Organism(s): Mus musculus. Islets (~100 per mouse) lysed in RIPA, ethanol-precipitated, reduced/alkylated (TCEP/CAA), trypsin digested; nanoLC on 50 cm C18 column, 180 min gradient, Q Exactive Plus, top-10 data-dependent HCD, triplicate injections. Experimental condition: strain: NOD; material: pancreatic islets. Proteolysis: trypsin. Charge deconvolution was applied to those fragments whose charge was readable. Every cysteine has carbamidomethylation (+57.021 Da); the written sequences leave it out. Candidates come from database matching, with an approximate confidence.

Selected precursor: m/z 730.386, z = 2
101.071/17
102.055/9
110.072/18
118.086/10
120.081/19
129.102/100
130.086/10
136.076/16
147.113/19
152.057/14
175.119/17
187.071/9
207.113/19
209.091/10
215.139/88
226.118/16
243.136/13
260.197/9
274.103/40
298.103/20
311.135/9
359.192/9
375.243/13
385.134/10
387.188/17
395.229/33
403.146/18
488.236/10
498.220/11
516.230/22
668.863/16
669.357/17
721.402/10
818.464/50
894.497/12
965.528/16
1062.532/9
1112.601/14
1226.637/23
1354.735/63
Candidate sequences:
1) ELKEQLGESIDAK (confidence 0.60)
Annotated peaks: 147.113 y1; 243.136 b2; 129.102 y1-18; 130.086 y1-17; 102.055 a1; 215.139 a2; 101.071 Q immonium